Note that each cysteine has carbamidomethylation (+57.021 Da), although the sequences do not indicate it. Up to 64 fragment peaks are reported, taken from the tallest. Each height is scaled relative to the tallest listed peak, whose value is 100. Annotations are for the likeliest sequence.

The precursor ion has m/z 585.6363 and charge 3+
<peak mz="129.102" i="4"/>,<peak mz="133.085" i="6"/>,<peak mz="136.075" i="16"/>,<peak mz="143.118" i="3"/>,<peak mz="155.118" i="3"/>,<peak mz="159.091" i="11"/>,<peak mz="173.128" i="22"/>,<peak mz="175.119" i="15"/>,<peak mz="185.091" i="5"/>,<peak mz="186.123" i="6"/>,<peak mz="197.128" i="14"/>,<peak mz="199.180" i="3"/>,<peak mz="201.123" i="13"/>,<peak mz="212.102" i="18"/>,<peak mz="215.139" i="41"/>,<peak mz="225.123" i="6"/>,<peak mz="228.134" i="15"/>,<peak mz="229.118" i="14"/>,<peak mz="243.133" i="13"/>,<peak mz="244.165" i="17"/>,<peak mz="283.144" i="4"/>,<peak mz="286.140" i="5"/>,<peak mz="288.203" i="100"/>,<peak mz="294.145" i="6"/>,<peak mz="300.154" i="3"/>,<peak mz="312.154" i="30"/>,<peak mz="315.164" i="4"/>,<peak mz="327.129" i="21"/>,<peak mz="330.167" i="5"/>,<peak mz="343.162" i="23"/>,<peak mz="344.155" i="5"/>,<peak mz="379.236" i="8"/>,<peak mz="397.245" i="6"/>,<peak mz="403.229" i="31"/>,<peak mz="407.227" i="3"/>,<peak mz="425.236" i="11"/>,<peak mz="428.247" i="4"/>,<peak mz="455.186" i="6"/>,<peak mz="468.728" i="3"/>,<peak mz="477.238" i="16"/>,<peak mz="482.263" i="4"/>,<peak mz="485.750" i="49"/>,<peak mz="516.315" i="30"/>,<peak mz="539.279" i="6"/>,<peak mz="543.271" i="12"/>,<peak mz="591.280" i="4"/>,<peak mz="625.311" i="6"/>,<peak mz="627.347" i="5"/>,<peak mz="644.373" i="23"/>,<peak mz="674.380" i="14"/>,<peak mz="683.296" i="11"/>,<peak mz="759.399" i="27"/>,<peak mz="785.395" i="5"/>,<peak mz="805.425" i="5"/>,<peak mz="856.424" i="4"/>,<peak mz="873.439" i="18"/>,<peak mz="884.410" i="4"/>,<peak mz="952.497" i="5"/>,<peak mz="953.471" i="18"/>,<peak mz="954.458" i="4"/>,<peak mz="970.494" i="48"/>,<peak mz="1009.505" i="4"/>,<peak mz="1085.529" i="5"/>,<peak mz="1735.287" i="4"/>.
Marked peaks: 175.119 = y1 +R, 288.203 = y2 +I, 403.229 = y3 +D, 516.315 = y4 +L, 644.373 = y5 +Q, 759.399 = y6 +D, 873.439 = y7 +N, 970.494 = y8 +P, 485.750 = y8 2+, 1085.529 = y9 +D, 543.271 = y9 2+, 243.133 = b2 +EL, 330.167 = b3 +S, 785.395 = b8, 627.347 = y5-NH3, 856.424 = y7-NH3, 952.497 = y8-H2O, 953.471 = y8-NH3, 477.238 = y8-NH3 2+, 225.123 = b2-H2O, 312.154 = b3-H2O, 425.236 = b4-H2O, 482.263 = b5-H2O, 539.279 = b6-H2O, 215.139 = a2, 173.128 = int. LS-CO, 201.123 = int. LS, 212.102 = int. PN, 228.134 = int. IGG, 229.118 = int. LD, 286.140 = int. GLD, 315.164 = int. SIGG, 327.129 = int. DPN, 343.162 = int. GGLD, 455.186 = int. PNDQ, 683.296 = int. PNDQLD
Best hit: ELSIGGLDPNDQLDIR
How sure: very strong
Modifications: none
Calculated mass: 1753.8846 Da
Precursor mass error: +1.4 ppm
Backbone bonds with an ion: 11 of 15
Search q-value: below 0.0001
From protein: SUEL-type lectin domain-containing protein (NEZAVI_LOCUS10543, A0A9P0HGU7)
Protein's organism: Nezara viridula
Order not shown by the fragments: E1-L2, I4-L7

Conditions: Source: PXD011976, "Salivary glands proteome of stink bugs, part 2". Species of origin: Nezara viridula. Experimental condition: material: salivary glands; sex and stage: mature female; extract: soluble protein extract, trypsin digest. Proteins were subjected to digestion with trypsin. Acquired on Q Exactive Plus.